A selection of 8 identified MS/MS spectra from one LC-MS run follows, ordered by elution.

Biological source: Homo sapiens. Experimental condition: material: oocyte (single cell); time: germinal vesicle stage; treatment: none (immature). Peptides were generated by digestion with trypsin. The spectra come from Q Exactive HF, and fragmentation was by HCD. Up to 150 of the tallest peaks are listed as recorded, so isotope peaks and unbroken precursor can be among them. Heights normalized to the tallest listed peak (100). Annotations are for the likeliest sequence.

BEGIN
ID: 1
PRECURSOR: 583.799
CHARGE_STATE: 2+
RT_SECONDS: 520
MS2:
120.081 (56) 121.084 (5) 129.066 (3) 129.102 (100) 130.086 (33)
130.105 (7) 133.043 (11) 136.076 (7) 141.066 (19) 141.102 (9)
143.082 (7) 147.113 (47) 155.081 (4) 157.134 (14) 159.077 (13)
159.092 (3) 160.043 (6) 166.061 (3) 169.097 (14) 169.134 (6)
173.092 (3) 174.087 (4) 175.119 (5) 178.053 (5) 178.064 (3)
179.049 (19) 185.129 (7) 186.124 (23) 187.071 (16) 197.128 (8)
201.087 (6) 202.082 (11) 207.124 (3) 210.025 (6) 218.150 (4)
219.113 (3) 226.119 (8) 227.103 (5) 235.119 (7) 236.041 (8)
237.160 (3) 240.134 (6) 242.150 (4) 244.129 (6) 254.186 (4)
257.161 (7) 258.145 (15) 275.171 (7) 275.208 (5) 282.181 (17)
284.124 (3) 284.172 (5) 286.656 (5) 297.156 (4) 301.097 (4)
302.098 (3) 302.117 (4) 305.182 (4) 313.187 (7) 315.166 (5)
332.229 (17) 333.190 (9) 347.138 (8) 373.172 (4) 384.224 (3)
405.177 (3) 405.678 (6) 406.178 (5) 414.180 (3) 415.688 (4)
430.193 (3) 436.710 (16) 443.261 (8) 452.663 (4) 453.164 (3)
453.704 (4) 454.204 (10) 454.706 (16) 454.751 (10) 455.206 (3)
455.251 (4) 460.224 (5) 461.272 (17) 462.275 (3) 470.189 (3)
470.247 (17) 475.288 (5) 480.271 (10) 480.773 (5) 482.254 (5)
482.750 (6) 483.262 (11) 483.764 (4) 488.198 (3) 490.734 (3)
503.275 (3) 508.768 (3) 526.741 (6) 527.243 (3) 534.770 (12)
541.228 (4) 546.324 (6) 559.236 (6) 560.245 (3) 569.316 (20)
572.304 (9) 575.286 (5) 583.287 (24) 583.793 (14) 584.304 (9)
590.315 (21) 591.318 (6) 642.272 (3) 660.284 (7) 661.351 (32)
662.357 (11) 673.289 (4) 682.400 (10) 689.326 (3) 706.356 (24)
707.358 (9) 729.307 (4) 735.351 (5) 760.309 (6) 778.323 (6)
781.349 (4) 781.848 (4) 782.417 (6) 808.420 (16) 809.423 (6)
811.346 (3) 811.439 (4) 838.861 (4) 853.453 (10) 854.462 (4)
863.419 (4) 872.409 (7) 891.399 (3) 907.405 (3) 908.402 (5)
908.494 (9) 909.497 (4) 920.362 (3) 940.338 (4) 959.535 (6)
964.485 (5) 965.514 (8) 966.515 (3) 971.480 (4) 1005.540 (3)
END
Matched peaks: 174.09 a2, 175.12 y1, 202.08 b2, 333.19 y3, 454.75 y8++, 455.25 y8++ isotope, 470.25 y4, 483.26 y9++, 483.76 y9++ isotope, 569.32 y5, 575.29 parent-NH3++, 682.40 y6, 811.44 y7, 908.49 y8, 909.50 y8 isotope, 965.51 y9, 966.52 y9 isotope
Peptide call: NSGPEIVHASR [0.90]
Calculated monoisotopic mass: 1165.5840 Da | Bonds covered: 8 of 10 | Species: Homo sapiens
Probably mixed in: VPVHDVTDASK (2+, m/z 584.30): 147.11 y1, 197.13 b2, 305.18 y3, 735.35 y7, 872.41 y8, 971.48 y9

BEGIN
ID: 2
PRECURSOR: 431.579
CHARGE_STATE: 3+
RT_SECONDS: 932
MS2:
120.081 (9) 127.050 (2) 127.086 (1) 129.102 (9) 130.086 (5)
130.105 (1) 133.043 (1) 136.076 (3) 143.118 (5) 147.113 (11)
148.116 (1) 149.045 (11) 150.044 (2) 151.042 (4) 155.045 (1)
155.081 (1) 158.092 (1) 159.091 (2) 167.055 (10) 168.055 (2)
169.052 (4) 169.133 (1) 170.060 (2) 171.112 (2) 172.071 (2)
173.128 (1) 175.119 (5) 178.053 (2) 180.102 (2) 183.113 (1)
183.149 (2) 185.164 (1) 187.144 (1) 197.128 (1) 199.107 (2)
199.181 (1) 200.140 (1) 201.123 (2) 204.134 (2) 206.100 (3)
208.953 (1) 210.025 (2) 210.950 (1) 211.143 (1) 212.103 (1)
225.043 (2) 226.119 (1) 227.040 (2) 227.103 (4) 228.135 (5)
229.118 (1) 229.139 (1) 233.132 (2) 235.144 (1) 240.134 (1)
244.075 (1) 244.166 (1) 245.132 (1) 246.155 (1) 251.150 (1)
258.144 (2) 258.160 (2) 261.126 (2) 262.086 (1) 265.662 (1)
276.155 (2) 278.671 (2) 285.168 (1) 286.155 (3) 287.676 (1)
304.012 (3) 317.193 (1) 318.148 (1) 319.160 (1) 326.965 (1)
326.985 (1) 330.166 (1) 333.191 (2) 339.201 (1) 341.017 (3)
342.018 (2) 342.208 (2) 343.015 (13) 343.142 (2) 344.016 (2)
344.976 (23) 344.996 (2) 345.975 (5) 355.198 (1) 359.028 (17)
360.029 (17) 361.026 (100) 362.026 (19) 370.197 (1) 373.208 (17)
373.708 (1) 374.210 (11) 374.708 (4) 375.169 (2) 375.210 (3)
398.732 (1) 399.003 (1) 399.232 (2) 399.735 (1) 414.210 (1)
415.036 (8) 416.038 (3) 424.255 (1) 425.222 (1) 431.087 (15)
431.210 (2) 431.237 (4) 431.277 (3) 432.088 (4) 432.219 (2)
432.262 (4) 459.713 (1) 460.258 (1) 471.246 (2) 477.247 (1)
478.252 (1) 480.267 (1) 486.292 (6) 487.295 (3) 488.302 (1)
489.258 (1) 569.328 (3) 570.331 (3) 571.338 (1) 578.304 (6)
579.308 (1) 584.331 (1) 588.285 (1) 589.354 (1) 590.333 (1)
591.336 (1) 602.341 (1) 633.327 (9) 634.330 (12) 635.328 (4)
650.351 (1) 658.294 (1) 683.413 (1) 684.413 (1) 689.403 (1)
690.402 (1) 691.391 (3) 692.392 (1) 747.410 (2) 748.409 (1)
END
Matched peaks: 120.08 Imm-F, 158.09 y1-NH3, 175.12 y1, 245.13 b4++, 246.16 y2, 251.15 b2, 317.19 y3, 370.20 b3-H2O, 414.21 y4-NH3, 471.25 b4-H2O, 489.26 b4, 569.33 y10-H2O++, 578.30 y5, 579.31 y5 isotope, 584.33 b5-H2O, 602.34 b5, 691.39 y6, 692.39 y6 isotope
Peptide call: HLHTLIFNAAR [0.90]
Calculated monoisotopic mass: 1291.7149 Da | Bonds covered: 7 of 10 | Species: Homo sapiens

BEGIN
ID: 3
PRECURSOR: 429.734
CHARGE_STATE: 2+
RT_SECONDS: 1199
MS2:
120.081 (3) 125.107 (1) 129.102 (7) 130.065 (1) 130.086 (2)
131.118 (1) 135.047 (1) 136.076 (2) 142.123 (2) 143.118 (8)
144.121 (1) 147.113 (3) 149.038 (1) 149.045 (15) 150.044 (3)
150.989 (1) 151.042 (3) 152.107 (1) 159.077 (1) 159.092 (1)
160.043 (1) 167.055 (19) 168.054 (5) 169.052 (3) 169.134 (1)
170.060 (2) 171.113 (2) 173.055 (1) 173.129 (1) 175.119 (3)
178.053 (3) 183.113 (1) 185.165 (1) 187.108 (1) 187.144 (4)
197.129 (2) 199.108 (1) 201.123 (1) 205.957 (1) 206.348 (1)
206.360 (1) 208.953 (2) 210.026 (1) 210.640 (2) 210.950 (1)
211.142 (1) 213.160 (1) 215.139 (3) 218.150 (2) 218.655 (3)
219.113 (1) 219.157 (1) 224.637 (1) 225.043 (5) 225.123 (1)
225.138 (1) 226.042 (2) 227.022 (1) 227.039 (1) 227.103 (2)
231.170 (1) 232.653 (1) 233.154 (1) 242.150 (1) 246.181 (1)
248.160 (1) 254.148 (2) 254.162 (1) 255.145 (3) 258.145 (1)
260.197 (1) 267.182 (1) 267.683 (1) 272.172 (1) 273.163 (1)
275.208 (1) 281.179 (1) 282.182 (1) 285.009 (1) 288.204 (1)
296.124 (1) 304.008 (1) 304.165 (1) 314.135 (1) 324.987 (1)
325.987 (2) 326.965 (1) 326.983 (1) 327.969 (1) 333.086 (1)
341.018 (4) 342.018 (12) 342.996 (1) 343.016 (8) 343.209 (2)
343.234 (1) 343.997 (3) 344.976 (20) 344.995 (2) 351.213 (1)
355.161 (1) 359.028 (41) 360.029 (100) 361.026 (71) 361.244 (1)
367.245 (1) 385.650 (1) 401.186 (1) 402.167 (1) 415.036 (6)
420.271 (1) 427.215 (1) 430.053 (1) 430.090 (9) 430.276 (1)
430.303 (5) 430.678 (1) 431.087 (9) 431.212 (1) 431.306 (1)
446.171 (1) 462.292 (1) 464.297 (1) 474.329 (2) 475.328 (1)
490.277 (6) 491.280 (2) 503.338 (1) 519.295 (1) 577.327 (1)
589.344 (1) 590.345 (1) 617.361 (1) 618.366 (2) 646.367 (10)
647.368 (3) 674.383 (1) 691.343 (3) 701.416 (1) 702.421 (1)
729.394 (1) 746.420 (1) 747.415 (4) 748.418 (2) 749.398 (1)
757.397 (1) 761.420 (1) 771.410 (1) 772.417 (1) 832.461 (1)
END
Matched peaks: 129.10 y1-H2O, 130.09 y1-NH3, 147.11 y1, 248.16 y2, 343.23 y3-H2O, 361.24 y3, 474.33 y4, 475.33 y4 isotope, 646.37 y6, 647.37 y6 isotope, 747.42 y7, 748.42 y7 isotope
Peptide call: [Gln->pyro-Glu]-QTDGILTK [0.90]
Calculated monoisotopic mass: 857.4494 Da | Bonds covered: 6 of 7 | Species: Homo sapiens

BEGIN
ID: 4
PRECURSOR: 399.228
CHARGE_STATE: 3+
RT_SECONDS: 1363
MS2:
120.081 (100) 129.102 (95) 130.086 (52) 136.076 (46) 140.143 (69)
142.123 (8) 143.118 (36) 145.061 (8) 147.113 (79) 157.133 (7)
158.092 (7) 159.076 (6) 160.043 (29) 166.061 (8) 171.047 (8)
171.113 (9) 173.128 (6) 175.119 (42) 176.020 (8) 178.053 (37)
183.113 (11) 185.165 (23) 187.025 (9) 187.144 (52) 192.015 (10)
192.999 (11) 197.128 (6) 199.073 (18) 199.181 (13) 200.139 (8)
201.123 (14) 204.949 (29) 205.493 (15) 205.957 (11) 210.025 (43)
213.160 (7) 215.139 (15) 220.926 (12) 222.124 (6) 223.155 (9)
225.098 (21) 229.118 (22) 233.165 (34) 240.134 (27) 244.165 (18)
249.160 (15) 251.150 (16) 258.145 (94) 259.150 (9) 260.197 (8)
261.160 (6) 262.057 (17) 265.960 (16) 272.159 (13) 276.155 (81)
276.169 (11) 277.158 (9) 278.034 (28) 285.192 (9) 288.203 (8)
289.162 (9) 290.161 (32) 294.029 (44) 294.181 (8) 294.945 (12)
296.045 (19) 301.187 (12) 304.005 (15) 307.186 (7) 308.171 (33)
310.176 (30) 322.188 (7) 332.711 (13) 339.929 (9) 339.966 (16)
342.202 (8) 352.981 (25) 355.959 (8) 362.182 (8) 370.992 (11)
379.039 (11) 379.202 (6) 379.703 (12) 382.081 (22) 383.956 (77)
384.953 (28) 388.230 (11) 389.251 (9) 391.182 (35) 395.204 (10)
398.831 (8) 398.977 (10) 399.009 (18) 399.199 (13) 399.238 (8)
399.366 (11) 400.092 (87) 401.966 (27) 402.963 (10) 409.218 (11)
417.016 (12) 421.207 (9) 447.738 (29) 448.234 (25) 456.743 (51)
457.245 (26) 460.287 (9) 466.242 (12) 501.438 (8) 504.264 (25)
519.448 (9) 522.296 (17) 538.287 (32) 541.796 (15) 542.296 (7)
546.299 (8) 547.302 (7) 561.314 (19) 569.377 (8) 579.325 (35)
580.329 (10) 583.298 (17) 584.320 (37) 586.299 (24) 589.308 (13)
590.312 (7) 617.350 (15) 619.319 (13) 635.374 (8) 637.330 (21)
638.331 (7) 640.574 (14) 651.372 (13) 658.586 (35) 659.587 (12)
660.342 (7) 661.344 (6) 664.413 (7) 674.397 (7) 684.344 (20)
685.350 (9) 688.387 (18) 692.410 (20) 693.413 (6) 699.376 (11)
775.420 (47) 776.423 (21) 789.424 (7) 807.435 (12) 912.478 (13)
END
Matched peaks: 129.10 y1-H2O, 130.09 y1-NH3, 143.12 a2, 147.11 y1, 171.11 b2, 258.15 y2-H2O, 259.15 y2-H2O isotope, 272.16 int SAL, 276.16 y2, 277.16 y2 isotope, 308.17 int GIH, 342.20 int LLD, 379.70 y7-NH3++, 391.18 y3, 395.20 int GIHS, 409.22 int IHSA, 447.74 y8-H2O++, 456.74 y8++, 457.25 y8++ isotope, 504.26 y4, 541.80 y10++, 542.30 y10++ isotope, 561.31 b6-H2O, 579.33 b6, 580.33 b6 isotope, 617.35 y5, 664.41 a7, 674.40 b7-H2O, 688.39 y6, 692.41 b7, 693.41 b7 isotope, 775.42 y7, 776.42 y7 isotope, 912.48 y8
Peptide call: LGIHSALLDEK [0.99]
Calculated monoisotopic mass: 1194.6608 Da | Bonds covered: 10 of 10 | Species: Homo sapiens

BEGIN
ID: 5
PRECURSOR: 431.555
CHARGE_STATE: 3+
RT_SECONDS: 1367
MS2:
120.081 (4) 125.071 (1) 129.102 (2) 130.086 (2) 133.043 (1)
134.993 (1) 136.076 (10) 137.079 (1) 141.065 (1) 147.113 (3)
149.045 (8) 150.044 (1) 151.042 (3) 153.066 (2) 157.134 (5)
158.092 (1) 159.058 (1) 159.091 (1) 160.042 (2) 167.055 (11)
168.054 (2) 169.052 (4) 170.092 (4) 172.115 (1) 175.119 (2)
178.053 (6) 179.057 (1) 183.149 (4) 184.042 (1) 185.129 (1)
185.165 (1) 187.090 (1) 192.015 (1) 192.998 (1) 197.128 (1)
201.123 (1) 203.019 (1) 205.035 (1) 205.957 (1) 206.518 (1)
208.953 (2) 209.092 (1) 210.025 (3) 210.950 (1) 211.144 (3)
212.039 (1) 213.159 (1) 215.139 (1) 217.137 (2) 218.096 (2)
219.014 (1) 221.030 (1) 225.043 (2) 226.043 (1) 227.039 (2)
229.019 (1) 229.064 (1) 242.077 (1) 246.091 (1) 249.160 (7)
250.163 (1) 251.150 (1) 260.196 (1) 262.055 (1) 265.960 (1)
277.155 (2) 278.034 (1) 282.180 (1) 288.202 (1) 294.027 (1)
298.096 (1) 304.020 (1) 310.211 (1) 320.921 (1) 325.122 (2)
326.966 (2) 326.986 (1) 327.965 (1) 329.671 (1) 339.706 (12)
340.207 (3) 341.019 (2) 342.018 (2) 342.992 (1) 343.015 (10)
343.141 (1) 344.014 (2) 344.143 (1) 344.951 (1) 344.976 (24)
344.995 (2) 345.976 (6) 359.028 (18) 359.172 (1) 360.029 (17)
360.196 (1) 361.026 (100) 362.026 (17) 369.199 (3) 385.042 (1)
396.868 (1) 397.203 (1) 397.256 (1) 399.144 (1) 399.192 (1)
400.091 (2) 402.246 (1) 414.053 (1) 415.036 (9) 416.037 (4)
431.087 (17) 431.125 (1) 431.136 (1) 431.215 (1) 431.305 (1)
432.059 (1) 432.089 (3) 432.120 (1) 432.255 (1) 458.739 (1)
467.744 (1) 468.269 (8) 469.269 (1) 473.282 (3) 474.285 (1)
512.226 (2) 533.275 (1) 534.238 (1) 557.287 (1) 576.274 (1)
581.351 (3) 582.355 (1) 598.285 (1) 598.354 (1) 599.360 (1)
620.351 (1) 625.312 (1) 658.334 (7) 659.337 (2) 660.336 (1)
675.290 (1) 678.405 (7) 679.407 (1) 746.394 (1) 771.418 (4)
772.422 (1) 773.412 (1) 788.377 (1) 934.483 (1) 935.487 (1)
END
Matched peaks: 129.10 y1-H2O, 130.09 y1-NH3, 133.04 Imm-C(cam), 136.08 Imm-Y, 137.08 Imm-Y isotope, 147.11 y1, 218.10 a2, 229.06 b2-NH3, 246.09 b2, 260.20 y2, 329.67 y5++, 359.17 b3, 397.26 y3, 458.74 y7-H2O++, 467.74 y7++, 557.29 y4, 658.33 y5, 659.34 y5 isotope, 660.34 y5 2nd isotope, 771.42 y6, 772.42 y6 isotope, 934.48 y7, 935.49 y7 isotope
Peptide call: NMIYITC[Carbamidomethyl]HLK [0.90]
Calculated monoisotopic mass: 1291.6417 Da | Bonds covered: 8 of 9

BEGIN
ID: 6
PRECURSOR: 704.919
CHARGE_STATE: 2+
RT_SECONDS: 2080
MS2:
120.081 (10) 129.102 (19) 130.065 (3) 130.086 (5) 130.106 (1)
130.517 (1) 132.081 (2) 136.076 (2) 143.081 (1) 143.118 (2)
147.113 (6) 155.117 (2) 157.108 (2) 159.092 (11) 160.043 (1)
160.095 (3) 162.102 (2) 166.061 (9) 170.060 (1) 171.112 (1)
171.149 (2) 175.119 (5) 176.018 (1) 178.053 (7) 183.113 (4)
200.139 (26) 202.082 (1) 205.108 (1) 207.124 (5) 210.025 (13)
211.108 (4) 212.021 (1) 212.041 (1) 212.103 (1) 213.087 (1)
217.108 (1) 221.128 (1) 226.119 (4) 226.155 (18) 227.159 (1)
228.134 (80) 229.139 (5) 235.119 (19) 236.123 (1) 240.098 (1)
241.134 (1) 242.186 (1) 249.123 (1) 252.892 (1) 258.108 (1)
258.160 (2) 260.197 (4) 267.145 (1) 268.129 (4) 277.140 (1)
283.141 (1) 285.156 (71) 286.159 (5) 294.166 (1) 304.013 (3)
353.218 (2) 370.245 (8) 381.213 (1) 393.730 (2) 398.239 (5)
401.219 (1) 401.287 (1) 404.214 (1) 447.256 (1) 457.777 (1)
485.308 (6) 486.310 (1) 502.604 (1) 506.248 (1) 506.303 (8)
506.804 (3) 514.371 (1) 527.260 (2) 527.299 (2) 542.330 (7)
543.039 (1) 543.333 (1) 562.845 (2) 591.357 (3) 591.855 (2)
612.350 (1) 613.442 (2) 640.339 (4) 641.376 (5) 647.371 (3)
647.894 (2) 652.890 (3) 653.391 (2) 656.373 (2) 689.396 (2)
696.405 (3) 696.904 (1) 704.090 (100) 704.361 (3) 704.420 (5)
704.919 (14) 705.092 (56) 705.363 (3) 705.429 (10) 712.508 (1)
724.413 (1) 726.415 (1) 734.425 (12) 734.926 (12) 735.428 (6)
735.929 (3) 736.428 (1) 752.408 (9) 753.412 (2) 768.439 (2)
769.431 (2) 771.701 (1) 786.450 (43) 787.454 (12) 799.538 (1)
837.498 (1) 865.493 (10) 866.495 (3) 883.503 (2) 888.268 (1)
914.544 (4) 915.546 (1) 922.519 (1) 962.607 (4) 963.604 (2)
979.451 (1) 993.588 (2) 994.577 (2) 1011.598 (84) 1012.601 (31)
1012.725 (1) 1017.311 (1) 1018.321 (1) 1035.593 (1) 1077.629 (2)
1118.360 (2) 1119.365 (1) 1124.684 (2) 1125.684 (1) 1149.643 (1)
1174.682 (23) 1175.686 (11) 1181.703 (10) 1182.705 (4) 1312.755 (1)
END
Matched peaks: 120.08 Imm-F, 129.10 y1-H2O, 130.09 y1-NH3, 130.11 y1-H2O isotope, 143.12 int LG-CO, 147.11 y1, 171.11 int LG, 200.14 a2, 211.11 b2-NH3, 226.12 int PQ, 226.16 int PK, 227.16 int PK isotope, 228.13 b2, 229.14 b2 isotope, 242.19 y2-H2O, 260.20 y2, 267.15 b3-H2O, 268.13 b3-NH3, 283.14 int GPQ, 285.16 b3, 286.16 b3 isotope, 370.25 y3-H2O, 381.21 b4-NH3, 393.73 y7++, 398.24 b4, 457.78 y8++, 485.31 y4, 486.31 y4 isotope, 506.30 y9++, 506.80 y9++ isotope, 527.26 int PFGPQ, 527.30 int PKPFG, 542.33 y5, 543.33 y5 isotope, 562.85 y10++, 591.36 y11++, 591.86 y11++ isotope, 647.89 y12++, 689.40 y6, 696.41 parent-NH3++, 696.90 parent-NH3++ isotope, 704.92 parent++, 769.43 y7-NH3, 786.45 y7, 787.45 y7 isotope, 914.54 y8, 915.55 y8 isotope, 994.58 y9-NH3, 1011.60 y9, 1012.60 y9 isotope, 1124.68 y10, 1125.68 y10 isotope, 1149.64 b11, 1181.70 y11, 1182.71 y11 isotope
Peptide call: NLGIPKPFGPQIK [0.99]
Calculated monoisotopic mass: 1407.8238 Da | Bonds covered: 11 of 12 | Species: Homo sapiens

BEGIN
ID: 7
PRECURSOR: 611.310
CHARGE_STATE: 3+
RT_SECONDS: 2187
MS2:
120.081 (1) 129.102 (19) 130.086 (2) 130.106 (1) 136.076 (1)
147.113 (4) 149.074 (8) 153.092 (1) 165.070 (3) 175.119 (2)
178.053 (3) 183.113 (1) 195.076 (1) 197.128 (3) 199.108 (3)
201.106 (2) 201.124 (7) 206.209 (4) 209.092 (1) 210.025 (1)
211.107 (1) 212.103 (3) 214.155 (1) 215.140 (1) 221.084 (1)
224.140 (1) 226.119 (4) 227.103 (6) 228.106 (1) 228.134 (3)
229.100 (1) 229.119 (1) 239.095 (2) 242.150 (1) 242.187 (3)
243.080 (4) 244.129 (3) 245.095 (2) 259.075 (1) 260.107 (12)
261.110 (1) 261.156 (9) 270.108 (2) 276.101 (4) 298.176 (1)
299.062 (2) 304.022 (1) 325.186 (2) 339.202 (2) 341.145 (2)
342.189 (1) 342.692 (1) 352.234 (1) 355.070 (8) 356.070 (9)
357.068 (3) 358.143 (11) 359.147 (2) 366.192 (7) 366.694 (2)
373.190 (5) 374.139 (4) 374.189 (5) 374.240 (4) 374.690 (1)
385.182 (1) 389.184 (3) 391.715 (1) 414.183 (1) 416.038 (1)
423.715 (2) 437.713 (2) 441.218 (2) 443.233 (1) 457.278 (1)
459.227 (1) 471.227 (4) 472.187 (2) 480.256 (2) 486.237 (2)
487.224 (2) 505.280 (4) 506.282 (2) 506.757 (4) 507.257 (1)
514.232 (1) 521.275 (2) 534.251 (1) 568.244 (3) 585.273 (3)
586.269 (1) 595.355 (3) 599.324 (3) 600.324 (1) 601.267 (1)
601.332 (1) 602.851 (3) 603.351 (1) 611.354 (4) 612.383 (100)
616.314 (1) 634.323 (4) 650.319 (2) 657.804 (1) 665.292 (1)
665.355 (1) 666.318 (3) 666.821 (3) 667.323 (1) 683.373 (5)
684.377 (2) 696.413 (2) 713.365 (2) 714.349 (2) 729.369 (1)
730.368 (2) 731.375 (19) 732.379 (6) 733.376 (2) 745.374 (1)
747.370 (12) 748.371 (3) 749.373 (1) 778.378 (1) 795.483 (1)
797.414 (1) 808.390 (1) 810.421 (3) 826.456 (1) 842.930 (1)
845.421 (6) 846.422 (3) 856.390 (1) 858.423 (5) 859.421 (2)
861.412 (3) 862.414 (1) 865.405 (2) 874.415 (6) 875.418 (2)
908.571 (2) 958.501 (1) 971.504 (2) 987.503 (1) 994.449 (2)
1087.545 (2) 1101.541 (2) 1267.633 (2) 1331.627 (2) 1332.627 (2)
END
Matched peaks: 129.10 y1-H2O, 130.09 y1-NH3, 130.11 y1-H2O isotope, 147.11 y1, 243.08 b2-NH3, 244.13 y2-NH3, 260.11 b2, 261.11 b2 isotope, 261.16 y2, 325.19 int INP, 341.15 int NPE, 358.14 int PEM, 359.15 int PEM isotope, 366.19 y6++, 366.69 y6++ isotope, 373.19 b3, 374.14 int PM[Oxidation]E, 374.24 y3, 437.71 b7++, 471.23 int PEML, 472.19 int NPEM, 487.22 int PM[Oxidation]EI, 505.28 y4, 506.28 y4 isotope, 585.27 int PEMLN, 601.27 int PM[Oxidation]EIN, 616.31 y5-H2O, 634.32 y5, 657.80 y11-NH3++, 666.32 y11++, 666.82 y11++ isotope, 667.32 y11++ 2nd isotope, 713.37 y6-H2O, 714.35 y6-NH3, 730.37 y12++, 731.38 y6, 732.38 y6 isotope, 733.38 y6 2nd isotope, 745.37 b6, 810.42 b7-CH4SO, 845.42 y7, 846.42 a7, 874.42 b7, 875.42 b7 isotope, 958.50 y8, 987.50 b8, 1087.55 y9, 1101.54 b9, 1267.63 y11-CH4SO, 1331.63 y11, 1332.63 y11 isotope
Peptide call: MQLKPM[Oxidation]EINPEMLNK [0.99]
Calculated monoisotopic mass: 1830.9042 Da | Bonds covered: 12 of 14 | Species: Homo sapiens

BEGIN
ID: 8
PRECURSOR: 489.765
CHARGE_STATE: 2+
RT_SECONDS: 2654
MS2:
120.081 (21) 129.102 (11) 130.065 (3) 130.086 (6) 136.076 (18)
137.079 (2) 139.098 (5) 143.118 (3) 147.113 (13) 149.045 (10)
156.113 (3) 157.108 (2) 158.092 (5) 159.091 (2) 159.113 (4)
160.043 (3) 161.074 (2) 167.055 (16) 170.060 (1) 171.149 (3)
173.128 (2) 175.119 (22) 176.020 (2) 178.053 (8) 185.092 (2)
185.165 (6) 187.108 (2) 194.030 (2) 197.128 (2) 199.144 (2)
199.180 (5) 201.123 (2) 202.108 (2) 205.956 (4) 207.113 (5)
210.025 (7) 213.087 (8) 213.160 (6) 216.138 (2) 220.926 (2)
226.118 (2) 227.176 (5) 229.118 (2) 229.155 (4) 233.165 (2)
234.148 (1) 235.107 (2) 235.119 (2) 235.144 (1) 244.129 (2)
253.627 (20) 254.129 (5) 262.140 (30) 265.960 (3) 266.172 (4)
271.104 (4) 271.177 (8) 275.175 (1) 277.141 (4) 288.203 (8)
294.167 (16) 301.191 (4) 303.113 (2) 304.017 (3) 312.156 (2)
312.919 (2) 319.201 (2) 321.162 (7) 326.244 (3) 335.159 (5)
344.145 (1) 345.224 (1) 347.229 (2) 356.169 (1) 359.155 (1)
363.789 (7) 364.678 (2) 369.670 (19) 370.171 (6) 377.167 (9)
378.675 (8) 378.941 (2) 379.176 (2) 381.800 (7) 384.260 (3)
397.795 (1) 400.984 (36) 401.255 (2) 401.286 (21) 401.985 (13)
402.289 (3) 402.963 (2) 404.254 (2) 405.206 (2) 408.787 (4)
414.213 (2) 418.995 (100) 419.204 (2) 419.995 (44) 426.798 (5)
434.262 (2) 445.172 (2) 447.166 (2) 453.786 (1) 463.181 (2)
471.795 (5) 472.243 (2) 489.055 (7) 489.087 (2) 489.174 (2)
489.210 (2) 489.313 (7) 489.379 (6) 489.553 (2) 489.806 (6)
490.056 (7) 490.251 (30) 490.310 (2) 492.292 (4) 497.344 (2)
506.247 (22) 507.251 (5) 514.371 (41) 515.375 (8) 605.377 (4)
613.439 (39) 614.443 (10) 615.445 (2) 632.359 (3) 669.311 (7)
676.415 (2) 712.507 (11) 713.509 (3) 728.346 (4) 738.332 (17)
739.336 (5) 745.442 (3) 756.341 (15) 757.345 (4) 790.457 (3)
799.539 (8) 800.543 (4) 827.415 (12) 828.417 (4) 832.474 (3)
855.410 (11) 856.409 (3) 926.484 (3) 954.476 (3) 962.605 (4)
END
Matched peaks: 120.08 Imm-F, 157.11 y1-H2O, 158.09 y1-NH3, 161.07 a2, 175.12 y1, 271.18 y2-NH3, 288.20 y2, 303.11 b3, 345.22 y3, 492.29 y4, 605.38 y5, 676.42 y6, 790.46 y7
Peptide call: GMNALFGLR [0.85] / M[Oxidation]WMLLLR [0.05]
Calculated monoisotopic mass: 977.5117 Da | Bonds covered: 7 of 8 | Species: Homo sapiens